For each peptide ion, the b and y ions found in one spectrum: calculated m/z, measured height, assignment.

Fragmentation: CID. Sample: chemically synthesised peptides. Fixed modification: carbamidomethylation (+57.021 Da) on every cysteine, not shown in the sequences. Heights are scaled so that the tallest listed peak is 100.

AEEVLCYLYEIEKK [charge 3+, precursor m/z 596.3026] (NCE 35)
1358.702; 1 = y10 / 1270.566; 1 = b10 / 1245.618; 1 = y9 /
1141.523; 1 = b9 / 1085.588; 1 = y8 / 978.460; 1 = b8 /
922.524; 1 = y7 / 865.376; 1 = b7 / 858.432; 4 = y13^2 /
820.897; 1 = b13^2 / 809.440; 1 = y6 / 793.910; 100 = y12^2 /
729.389; 20 = y11^2 / 702.313; 1 = b6 / 679.855; 10 = y10^2 /
646.377; 1 = y5 / 623.313; 5 = y9^2 / 543.297; 1 = y8^2 /
542.282; 1 = b5 / 517.334; 1 = y4 / 461.766; 1 = y7^2 /
429.198; 2 = b4 / 405.224; 1 = y6^2 / 404.250; 1 = y3 /
330.130; 2 = b3 / 275.208; 1 = y2 / 259.171; 1 = y4^2 /
201.087; 6 = b2

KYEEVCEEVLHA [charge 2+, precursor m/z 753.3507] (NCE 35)
1416.646; 1 = b11 / 1377.599; 35 = y11 / 1279.588; 97 = b10 /
1214.536; 30 = y10 / 1166.503; 30 = b9 / 1085.493; 21 = y9 /
1067.435; 20 = b8 / 956.451; 24 = y8 / 938.392; 10 = b7 /
857.382; 38 = y7 / 809.350; 5 = b6 / 708.827; 100 = b11^2 /
697.352; 10 = y6 / 689.303; 5 = y11^2 / 649.319; 17 = b5 /
640.297; 1 = b10^2 / 583.755; 3 = b9^2 / 568.309; 9 = y5 /
550.251; 7 = b4 / 543.250; 1 = y9^2 / 534.221; 2 = b8^2 /
478.729; 1 = y8^2 / 469.700; 1 = b7^2 / 439.266; 8 = y4 /
429.195; 1 = y7^2 / 421.208; 5 = b3 / 405.179; 1 = b6^2 /
349.179; 1 = y6^2 / 340.198; 9 = y3 / 292.166; 4 = b2 /
227.114; 14 = y2

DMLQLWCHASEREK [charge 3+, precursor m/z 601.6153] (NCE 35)
1371.582; 1 = b11 / 1315.621; 1 = y10 / 1242.539; 1 = b10 /
1202.537; 1 = y9 / 1155.507; 1 = b9 / 1084.470; 1 = b8 /
1016.458; 1 = y8 / 947.411; 1 = b7 / 856.427; 4 = y7 /
844.406; 1 = y13^2 / 828.867; 3 = b13^2 / 787.381; 1 = b6 /
778.886; 100 = y12^2 / 764.345; 1 = b12^2 / 722.344; 77 = y11^2 /
719.368; 3 = y6 / 686.295; 1 = b11^2 / 658.314; 65 = y10^2 /
648.331; 3 = y5 / 601.772; 1 = y9^2 / 561.299; 2 = y4 /
542.739; 1 = b8^2 / 508.733; 10 = y8^2 / 488.217; 5 = b4 /
432.257; 2 = y3 / 428.717; 6 = y7^2 / 360.188; 8 = y6^2 /
360.159; 8 = b3 / 324.669; 1 = y5^2 / 281.153; 1 = y4^2 /
276.155; 1 = y2 / 247.075; 16 = b2

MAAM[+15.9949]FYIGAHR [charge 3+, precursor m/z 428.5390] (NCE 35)
1010.488; 1 = y8 / 901.395; 1 = b8 / 863.452; 1 = y7 /
844.373; 1 = b7 / 731.289; 17 = b6 / 716.384; 1 = y6 /
576.785; 100 = y10^2 / 568.226; 8 = b5 / 555.249; 2 = b10^2 /
553.320; 12 = y5 / 541.266; 86 = y9^2 / 505.747; 8 = y8^2 /
440.236; 45 = y4 / 432.230; 1 = y7^2 / 421.157; 4 = b4 /
383.215; 7 = y3 / 312.178; 3 = y2 / 277.164; 7 = y5^2 /
274.122; 2 = b3 / 220.622; 4 = y4^2 / 203.085; 7 = b2 /
192.111; 1 = y3^2 / 175.119; 10 = y1 / 156.593; 1 = y2^2

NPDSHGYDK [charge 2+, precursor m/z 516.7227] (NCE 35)
918.395; 7 = y8 / 886.333; 14 = b8 / 821.342; 17 = y7 /
771.306; 6 = b7 / 706.315; 35 = y6 / 619.283; 10 = y5 /
608.242; 6 = b6 / 551.221; 5 = b5 / 482.225; 19 = y4 /
459.701; 100 = y8^2 / 425.203; 7 = y3 / 414.162; 4 = b4 /
411.175; 31 = y7^2 / 386.156; 2 = b7^2 / 353.661; 5 = y6^2 /
327.130; 5 = b3 / 310.145; 8 = y5^2 / 276.114; 1 = b5^2 /
262.140; 8 = y2 / 212.103; 5 = b2 / 147.113; 1 = y1

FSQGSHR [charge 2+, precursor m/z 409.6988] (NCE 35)
671.322; 19 = y6 / 644.279; 15 = b6 / 584.290; 72 = y5 /
507.220; 3 = b5 / 456.231; 100 = y4 / 420.188; 3 = b4 /
399.210; 22 = y3 / 363.166; 6 = b3 / 336.165; 56 = y6^2 /
322.643; 3 = b6^2 / 312.178; 13 = y2 / 292.649; 33 = y5^2 /
235.108; 24 = b2 / 228.619; 3 = y4^2 / 175.119; 27 = y1

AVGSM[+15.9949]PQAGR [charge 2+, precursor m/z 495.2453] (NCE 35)
918.446; 1 = y9 / 819.378; 60 = y8 / 815.372; 3 = b9 /
762.356; 8 = y7 / 758.350; 6 = b8 / 687.313; 5 = b7 /
675.324; 18 = y6 / 559.254; 4 = b6 / 528.289; 100 = y5 /
462.202; 46 = b5 / 459.727; 34 = y9^2 / 431.236; 7 = y4 /
410.193; 78 = y8^2 / 381.682; 7 = y7^2 / 338.166; 9 = y6^2 /
315.166; 5 = b4 / 303.178; 10 = y3 / 232.140; 9 = y2 /
228.134; 3 = b3 / 175.119; 8 = y1 / 171.113; 11 = b2

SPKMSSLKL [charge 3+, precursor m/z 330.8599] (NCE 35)
731.376; 1 = b7 / 678.385; 1 = y6 / 618.292; 1 = b6 /
547.345; 12 = y5 / 531.260; 4 = b5 / 460.313; 14 = y4 /
452.270; 38 = y8^2 / 444.228; 6 = b4 / 430.239; 100 = b8^2 /
403.744; 15 = y7^2 / 373.281; 15 = y3 / 366.191; 1 = b7^2 /
313.187; 20 = b3 / 309.649; 10 = b6^2 / 274.176; 6 = y5^2 /
266.133; 8 = b5^2 / 260.197; 3 = y2 / 230.660; 6 = y4^2 /
222.617; 7 = b4^2 / 187.144; 1 = y3^2 / 185.092; 8 = b2 /
157.097; 3 = b3^2 / 132.102; 13 = y1

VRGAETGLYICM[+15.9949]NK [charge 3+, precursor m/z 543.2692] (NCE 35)
1220.609; 1 = b11 / 1060.579; 2 = b10 / 1014.475; 1 = y8 /
957.453; 1 = y7 / 947.495; 31 = b9 / 844.369; 46 = y6 /
784.431; 61 = b8 / 764.866; 1 = y13^2 / 686.815; 2 = y12^2 /
684.326; 11 = b12^2 / 681.306; 66 = y5 / 671.347; 24 = b7 /
658.305; 1 = y11^2 / 622.786; 1 = y10^2 / 614.326; 4 = b6 /
610.808; 16 = b11^2 / 568.222; 78 = y4 / 558.265; 2 = y9^2 /
530.793; 100 = b10^2 / 513.278; 11 = b5 / 479.230; 6 = y7^2 /
408.191; 11 = y3 / 392.719; 63 = b8^2 / 384.235; 31 = b4 /
341.157; 32 = y5^2 / 336.177; 3 = b7^2 / 313.198; 1 = b3 /
284.615; 5 = y4^2 / 261.156; 3 = y2 / 257.143; 1 = b5^2 /
256.177; 1 = b2 / 204.599; 1 = y3^2 / 192.621; 1 = b4^2 /
157.103; 1 = b3^2

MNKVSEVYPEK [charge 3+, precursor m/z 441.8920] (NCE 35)
951.460; 3 = b8 / 950.483; 2 = y8 / 851.415; 1 = y7 /
788.397; 6 = b7 / 764.383; 2 = y6 / 689.329; 8 = b6 /
635.340; 11 = y5 / 596.814; 100 = y10^2 / 589.282; 3 = b10^2 /
560.286; 5 = b5 / 539.793; 16 = y9^2 / 536.271; 35 = y4 /
524.760; 27 = b9^2 / 476.234; 4 = b8^2 / 475.745; 1 = y8^2 /
473.254; 4 = b4 / 426.211; 37 = y7^2 / 394.702; 12 = b7^2 /
374.186; 9 = b3 / 373.208; 32 = y3 / 345.168; 4 = b6^2 /
318.174; 7 = y5^2 / 280.647; 2 = b5^2 / 276.155; 3 = y2 /
268.639; 5 = y4^2 / 246.091; 4 = b2 / 237.131; 1 = b4^2 /
187.108; 2 = y3^2 / 147.113; 2 = y1